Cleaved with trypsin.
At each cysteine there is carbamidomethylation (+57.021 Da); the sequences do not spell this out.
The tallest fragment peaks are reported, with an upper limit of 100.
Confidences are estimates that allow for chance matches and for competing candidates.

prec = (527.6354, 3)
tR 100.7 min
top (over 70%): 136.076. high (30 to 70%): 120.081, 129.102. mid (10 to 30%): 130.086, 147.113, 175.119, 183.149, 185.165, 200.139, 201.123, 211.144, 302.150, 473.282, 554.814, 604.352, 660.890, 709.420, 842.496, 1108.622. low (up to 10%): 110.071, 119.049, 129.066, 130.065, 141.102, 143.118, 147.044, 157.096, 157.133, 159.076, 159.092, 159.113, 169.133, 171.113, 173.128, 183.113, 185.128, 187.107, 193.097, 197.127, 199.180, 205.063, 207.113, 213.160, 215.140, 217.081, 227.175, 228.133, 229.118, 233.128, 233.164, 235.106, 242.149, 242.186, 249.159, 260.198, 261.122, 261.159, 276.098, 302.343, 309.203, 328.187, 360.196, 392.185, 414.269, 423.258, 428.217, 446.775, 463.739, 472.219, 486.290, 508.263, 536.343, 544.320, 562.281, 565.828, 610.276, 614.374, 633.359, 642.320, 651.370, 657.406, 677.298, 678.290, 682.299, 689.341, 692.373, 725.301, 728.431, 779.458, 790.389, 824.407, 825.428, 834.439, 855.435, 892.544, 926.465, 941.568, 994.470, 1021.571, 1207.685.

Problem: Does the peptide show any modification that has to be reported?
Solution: No modification to report.

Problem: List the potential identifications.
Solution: YPLVSELKDIYLK
How sure: near certain, 99%
Could also be: n/a

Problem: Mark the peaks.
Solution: 129.10 y1-H2O | 130.09 y1-NH3 | 136.08 Imm-Y | 147.11 y1 | 233.13 a2 | 242.19 y2-H2O | 260.20 y2 | 261.12 b2 | 423.26 y3 | 446.78 y7 2+ | 473.28 b4 | 536.34 y4 | 554.81 y9 2+ | 604.35 y10 2+ | 633.36 y5-H2O | 651.37 y5 | 660.89 y11 2+ | 689.34 b6 | 709.42 y12 2+ | 779.46 y6 | 892.54 y7 | 1108.62 y9 | 1207.69 y10